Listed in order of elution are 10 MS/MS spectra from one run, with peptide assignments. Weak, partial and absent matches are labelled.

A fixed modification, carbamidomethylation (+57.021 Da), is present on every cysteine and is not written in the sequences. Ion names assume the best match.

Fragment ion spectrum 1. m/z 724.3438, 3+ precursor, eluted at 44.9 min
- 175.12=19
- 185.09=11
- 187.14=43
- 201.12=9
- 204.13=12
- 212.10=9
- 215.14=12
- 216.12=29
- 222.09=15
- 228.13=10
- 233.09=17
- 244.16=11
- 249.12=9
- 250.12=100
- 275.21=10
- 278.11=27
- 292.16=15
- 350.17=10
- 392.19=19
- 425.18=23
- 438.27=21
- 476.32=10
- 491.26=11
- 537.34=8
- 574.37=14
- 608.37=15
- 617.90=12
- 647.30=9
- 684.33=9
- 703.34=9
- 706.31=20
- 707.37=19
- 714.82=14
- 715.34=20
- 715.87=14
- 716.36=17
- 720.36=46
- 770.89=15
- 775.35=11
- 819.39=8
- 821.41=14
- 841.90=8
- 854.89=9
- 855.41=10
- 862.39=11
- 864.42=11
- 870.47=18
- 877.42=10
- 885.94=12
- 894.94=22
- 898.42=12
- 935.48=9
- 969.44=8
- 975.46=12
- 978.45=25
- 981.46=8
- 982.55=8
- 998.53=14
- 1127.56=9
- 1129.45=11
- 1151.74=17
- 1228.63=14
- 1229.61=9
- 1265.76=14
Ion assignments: a2 187.14 | y18^2 978.45 | y17^2 898.42 | y2 204.13 | b2 215.14 | y10 975.46 | y9 862.39 | y8 775.35 | y6 647.30 | b16^2 854.89 | y18-18^2 969.44 | y15^2 819.39
Rank 1: TLCSAEDRYVLSGAGQEEGK with an M+1 precursor
Assignment confidence: strong
Mods: only the fixed ones; From protein: DENN domain-containing protein 3 (Dennd3, A2RT67); Residues: 1248-1267

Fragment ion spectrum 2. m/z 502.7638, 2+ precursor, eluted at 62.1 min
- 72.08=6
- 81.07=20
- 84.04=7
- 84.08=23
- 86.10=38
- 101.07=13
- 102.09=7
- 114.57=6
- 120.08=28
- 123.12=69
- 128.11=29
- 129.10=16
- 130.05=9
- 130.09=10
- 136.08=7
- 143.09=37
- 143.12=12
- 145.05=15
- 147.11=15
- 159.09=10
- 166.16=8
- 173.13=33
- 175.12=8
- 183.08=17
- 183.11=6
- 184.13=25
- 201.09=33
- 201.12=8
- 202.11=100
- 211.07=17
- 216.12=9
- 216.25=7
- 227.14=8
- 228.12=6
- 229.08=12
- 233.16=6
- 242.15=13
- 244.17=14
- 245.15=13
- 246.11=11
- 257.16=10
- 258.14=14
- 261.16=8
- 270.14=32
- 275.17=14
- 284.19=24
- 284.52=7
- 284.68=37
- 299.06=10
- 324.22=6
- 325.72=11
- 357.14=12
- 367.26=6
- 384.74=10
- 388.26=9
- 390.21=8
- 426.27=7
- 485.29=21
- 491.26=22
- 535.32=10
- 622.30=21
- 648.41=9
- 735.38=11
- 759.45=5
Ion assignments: imm(L/I) 86.10 | b2 270.14 | a1 128.11 | y5 491.26 | y6 622.30 | a2 242.15 | y7 735.38 | y1 175.12 | y4 390.21
Rank 1: (+42.01)-LNIMTAGSR
Assignment confidence: moderate

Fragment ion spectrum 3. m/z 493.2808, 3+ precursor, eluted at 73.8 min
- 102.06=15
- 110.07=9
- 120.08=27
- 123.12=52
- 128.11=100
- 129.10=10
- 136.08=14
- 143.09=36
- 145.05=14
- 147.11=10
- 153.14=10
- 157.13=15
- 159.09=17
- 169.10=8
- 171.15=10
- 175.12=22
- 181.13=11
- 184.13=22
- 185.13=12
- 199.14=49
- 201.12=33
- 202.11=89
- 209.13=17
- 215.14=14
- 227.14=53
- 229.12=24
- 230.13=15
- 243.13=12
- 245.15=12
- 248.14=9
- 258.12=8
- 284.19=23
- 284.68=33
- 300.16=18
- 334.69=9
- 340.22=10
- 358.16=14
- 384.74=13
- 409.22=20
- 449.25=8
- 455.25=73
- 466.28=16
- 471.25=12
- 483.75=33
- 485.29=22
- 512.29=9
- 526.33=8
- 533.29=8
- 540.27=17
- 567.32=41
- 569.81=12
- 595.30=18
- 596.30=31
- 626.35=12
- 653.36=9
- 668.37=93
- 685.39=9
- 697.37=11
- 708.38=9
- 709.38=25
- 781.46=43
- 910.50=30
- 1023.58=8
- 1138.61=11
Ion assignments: a1 128.11 | y5 668.37 | b4 455.25 | b2 227.14 | a2 199.14 | y6 781.46 | y4 567.32 | int LD-28 201.12 | y7 910.50 | int LD 229.12 | int ALD 300.16 | b2-18 209.13 | y3 466.28 | imm(E) 102.06 | int AL-28 157.13 | int DIE 358.16 | imm(Y) 136.08 | int IT 215.14 | int LDIE 471.25 | int AL 185.13 | y10^2 626.35 | y9^2 569.81 | int IE 243.13 | y9 1138.61 | b6 697.37 | y1 147.11 | b3 340.22 | y1-18 129.10 | y5^2 334.69 | y8^2 512.29 | y11-17^2 653.36 | y3-17 449.25 | y8 1023.58
Rank 1: (+42.01)-LALDIEITTYRK
Assignment confidence: strong
Mods: acetylation on the N-terminus; From protein: Keratin, type II cytoskeletal 8 (Krt8, P11679); Residues: 388-399

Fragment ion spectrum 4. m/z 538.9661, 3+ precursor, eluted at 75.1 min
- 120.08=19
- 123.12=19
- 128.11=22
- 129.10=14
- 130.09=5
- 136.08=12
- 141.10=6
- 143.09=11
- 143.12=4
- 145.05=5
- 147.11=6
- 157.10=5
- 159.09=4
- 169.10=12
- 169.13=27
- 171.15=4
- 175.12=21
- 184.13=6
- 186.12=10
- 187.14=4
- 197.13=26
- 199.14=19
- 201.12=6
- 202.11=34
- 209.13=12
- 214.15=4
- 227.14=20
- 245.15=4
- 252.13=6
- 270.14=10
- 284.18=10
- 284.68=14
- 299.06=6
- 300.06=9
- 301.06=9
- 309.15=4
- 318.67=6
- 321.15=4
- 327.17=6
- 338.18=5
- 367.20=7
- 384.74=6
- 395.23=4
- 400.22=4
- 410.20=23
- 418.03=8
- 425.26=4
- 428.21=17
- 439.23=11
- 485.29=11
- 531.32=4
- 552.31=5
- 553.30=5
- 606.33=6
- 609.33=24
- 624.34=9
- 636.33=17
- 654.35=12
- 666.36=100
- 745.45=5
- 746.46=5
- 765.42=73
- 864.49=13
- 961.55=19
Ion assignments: y6 666.36 | y7 765.42 | int PV-28 169.13 | int PV 197.13 | y5 609.33 | a1 128.11 | y1 175.12 | b2 227.14 | y9 961.55 | a2 199.14 | int PATGT 428.21 | b7-18 636.33 | int VG-28 129.10 | y8 864.49 | imm(Y) 136.08 | int AP 169.10 | b2-18 209.13 | b7 654.35 | y3 439.23 | int PAT 270.14 | int AP-28 141.10 | int PAT-18 252.13 | int PATG 327.17 | y2 338.18 | int VG 157.10 | b6 553.30 | y4 552.31 | b4 395.23 | y2-17 321.15
Rank 1: (+42.01)-LAPATGTPVVGGLTYR
Assignment confidence: moderate

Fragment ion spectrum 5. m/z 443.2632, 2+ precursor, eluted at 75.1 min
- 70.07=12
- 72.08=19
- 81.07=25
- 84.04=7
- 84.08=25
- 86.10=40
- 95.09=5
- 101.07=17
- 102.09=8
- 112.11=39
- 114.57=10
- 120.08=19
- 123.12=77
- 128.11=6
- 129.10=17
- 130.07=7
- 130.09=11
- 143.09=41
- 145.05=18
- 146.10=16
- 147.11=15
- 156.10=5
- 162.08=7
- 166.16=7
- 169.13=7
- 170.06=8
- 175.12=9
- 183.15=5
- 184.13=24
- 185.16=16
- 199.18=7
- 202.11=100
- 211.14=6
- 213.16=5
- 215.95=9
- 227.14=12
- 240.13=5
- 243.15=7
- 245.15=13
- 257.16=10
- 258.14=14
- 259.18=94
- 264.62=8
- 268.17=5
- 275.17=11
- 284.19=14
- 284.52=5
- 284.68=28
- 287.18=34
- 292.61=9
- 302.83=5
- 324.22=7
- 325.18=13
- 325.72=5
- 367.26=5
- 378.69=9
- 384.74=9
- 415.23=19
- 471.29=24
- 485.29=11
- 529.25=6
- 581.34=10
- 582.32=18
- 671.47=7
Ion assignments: a2 259.18 | imm(L/I) 86.10 | b2 287.18 | imm(K-17) 84.08 | y4 471.29 | b3 415.23 | imm(V) 72.08 | imm(F) 120.08 | y5-17 582.32 | imm(Q) 101.07 | y1-18 129.10 | a1 146.10 | y1 147.11 | y2-17 258.14 | int QPV 325.18 | imm(P) 70.07 | y2 275.17 | y1-17 130.09 | y2-18 257.16 | imm(Q-17) 84.04
Rank 1: (+26.02)-FLQPVQK
Assignment confidence: moderate

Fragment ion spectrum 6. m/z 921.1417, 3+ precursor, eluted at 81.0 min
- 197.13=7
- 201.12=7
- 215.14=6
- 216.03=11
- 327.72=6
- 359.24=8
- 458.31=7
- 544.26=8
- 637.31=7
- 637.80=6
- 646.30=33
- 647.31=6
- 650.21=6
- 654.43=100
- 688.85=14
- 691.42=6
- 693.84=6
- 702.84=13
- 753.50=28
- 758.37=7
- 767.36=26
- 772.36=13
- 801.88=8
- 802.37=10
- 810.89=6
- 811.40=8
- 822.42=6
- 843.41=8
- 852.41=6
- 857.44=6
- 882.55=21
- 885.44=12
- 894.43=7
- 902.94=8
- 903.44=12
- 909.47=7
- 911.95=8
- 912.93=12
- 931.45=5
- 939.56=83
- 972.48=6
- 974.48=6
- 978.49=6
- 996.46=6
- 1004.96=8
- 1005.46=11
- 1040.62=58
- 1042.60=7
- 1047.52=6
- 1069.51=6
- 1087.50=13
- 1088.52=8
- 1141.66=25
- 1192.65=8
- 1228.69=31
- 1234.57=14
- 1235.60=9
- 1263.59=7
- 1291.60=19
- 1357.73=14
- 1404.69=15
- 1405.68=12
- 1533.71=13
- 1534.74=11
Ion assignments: y6 654.43 | y9 939.56 | y10 1040.62 | b11^2 646.30 | y12 1228.69 | y7 753.50 | b13^2 767.36 | y11 1141.66 | y8 882.55 | b11 1291.60 | b12 1404.69 | y13 1357.73 | b10 1234.57 | b12^2 702.84 | b6 772.36 | b13 1533.71 | b9 1087.50 | b7 885.44 | b18^2 M+1 1005.46 | b14-17^2 802.37 | y3 359.24 | b14-18^2 801.88 | b18^2 1004.96 | b9^2 544.26 | b14^2 M+1 811.40 | b11-18^2 637.31 | b13-18^2 758.37 | int LS 201.12 | int VP 197.13 | y4 458.31 | b15-18^2 852.41 | y6^2 327.72 | b12-18^2 693.84 | b9-18 1069.51 | b11-17^2 637.80 | b8 972.48 | b18-17^2 996.46 | b14^2 810.89 | b17-18^2 931.45
Rank 1: (+42.01)-KTFSHELSDFGLESTTGEVPVVAIR
Assignment confidence: strong
Mods: acetylation on the N-terminus; From protein: Protein disulfide-isomerase A3 (Pdia3, P27773); Residues: 305-329

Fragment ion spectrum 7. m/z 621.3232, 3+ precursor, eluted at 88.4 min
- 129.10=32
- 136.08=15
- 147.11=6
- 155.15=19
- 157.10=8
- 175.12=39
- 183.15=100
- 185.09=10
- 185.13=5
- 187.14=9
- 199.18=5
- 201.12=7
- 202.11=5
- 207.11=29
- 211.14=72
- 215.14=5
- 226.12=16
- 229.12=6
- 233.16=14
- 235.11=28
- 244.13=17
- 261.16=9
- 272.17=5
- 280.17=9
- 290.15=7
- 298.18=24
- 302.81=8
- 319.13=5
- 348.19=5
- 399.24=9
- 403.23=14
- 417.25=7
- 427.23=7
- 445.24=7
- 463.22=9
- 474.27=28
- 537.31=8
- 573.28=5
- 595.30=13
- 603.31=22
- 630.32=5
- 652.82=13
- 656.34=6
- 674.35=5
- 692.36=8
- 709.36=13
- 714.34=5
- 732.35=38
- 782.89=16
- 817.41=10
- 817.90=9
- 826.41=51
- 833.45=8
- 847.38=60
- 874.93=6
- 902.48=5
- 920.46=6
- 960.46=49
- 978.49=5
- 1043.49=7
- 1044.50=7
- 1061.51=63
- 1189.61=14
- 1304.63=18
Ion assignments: a2 183.15 | b2 211.14 | y9 1061.51 | y7 847.38 | y14^2 826.41 | y8 960.46 | y1 175.12 | y6 732.35 | int SF-28 207.11 | y4 474.27 | int SF 235.11 | b3 298.18 | y5 603.31 | y11 1304.63 | int DK 244.13 | y13^2 782.89 | int FL-28 233.16 | y10 1189.61 | y3 403.23 | y10^2 595.30 | y11^2 652.82 | y12^2 709.36 | y14-18^2 817.41 | b3-18 280.17 | int FL 261.16 | int TL-28 187.14 | y14-17^2 817.90 | int SFLD 463.22 | b4-18 427.23 | b4 445.24 | y2 290.15 | a4 417.25 | y9-18 M+1 1044.50 | int LD-28 201.12 | y9-18 1043.49 | int LD 229.12 | int SFL 348.19 | int TL 215.14 | int AL 185.13 | y6-18 714.34
Rank 1: (+26.02)-IASFLDKTLDEEALDR
Assignment confidence: moderate

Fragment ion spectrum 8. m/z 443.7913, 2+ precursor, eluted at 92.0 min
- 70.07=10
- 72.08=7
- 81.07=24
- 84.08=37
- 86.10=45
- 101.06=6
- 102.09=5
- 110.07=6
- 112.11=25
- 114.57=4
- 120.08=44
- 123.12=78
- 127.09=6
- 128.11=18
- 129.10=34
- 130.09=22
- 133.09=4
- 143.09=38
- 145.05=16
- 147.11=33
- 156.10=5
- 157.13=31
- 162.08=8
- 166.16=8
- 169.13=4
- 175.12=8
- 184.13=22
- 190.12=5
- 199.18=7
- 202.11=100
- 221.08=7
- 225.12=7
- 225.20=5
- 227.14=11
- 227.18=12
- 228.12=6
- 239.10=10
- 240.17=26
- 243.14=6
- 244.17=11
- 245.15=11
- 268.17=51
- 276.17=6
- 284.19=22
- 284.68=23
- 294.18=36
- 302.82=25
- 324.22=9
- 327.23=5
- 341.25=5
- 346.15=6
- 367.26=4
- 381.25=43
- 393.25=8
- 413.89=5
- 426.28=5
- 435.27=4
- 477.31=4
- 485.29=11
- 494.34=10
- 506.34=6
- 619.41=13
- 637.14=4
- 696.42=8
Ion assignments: b2 268.17 | imm(L/I) 86.10 | imm(F) 120.08 | b3 381.25 | imm(K-17) 84.08 | y2 294.18 | y1-18 129.10 | y1 147.11 | a2 240.17 | a1 112.11 | y1-17 130.09 | y5 619.41 | b4 494.34 | y3 393.25 | imm(V) 72.08 | y2-18 276.17 | y4 506.34 | p-17^2 435.27 | b4-17 477.31
Rank 1: (+26.02)-IQLLVFK
Assignment confidence: strong
Mods: an acetaldehyde adduct on the N-terminus; From protein: Eukaryotic translation initiation factor 3 subunit L (Eif3l, Q8QZY1); Residues: 488-494

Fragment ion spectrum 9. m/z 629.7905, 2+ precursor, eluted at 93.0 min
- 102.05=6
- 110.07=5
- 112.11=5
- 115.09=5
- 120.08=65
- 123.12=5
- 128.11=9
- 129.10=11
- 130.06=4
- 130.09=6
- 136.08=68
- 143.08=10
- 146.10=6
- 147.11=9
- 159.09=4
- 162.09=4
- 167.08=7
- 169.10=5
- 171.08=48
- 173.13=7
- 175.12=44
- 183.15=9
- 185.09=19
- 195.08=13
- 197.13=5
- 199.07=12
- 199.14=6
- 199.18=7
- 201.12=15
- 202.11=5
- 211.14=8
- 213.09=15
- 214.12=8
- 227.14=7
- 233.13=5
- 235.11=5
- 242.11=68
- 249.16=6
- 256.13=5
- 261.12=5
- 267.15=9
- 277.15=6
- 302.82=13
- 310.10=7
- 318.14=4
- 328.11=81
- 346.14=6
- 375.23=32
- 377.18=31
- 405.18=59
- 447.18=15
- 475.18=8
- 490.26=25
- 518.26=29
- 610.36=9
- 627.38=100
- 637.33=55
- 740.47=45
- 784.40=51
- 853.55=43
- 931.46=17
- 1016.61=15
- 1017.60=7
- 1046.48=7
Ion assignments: b3 328.11 | imm(F) 120.08 | y5 637.33 | y6 784.40 | y1 175.12 | y3 375.23 | y4 490.26 | a2 185.09 | y7 931.46 | b2 213.09 | a4 447.18 | b2-18 195.08 | b4 475.18 | b3-18 310.10 | imm(E) 102.05
Rank 1: (+26.02)-EGDFFFDSLR
Assignment confidence: moderate

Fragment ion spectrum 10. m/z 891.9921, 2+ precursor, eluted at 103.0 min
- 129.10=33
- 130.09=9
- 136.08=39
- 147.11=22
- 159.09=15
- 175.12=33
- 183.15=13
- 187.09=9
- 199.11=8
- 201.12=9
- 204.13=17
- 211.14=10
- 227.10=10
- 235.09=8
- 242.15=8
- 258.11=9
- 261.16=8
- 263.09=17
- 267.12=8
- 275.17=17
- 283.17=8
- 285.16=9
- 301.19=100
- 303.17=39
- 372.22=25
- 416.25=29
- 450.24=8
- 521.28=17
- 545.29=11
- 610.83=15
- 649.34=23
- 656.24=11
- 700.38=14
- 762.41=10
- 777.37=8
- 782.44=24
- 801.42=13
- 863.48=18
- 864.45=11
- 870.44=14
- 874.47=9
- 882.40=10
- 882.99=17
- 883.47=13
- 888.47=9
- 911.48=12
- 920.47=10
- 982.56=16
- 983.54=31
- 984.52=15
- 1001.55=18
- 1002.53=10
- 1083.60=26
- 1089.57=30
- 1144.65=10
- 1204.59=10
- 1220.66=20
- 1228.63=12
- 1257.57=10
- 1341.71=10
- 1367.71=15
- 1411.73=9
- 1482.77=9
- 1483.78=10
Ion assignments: y3 301.19 | b2 303.17 | y1-18 129.10 | b8-18 983.54 | b3 416.25 | y11 1083.60 | y4 372.22 | y8 782.44 | y1 147.11 | y12 1220.66 | b8 1001.55 | y2 204.13 | a2 275.17 | p-18^2 882.99 | y10 982.56 | y12^2 610.83 | y13 1367.71 | b5 700.38 | b7-18 870.44 | int LP-28 183.15 | p-17^2 883.47 | b6 801.42 | int FLFH 545.29 | int LP 211.14 | b7 888.47 | y1-17 130.09 | b2-18 285.16 | int SL 201.12 | y3-18 283.17 | int FL 261.16
Rank 1: (+42.01)-LFLFHTSLPIAEAPGK
Assignment confidence: strong
Mods: acetylation on the N-terminus; From protein: SEC24 homolog C, COPII coat complex component (Sec24c, G3X972); Residues: 641-656

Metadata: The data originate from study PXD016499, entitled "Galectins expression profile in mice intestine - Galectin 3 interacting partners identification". Source organism: Mus musculus. Jejunum enterocyte lysates (Triton X-100/NP40); lactose-agarose pull-down with on-bead trypsin/LysC digestion, or Gal3-His Ni-NTA pull-down, SDS-PAGE band, in-gel digestion, StageTip desalting; nanoLC-MS/MS on Q Exactive HF-X or Orbitrap Fusion. Recorded for this sample: strain: C57BL/6; material: jejunum enterocytes. Proteins were proteolysed with trypsin. The peptide ions were fragmented by HCD.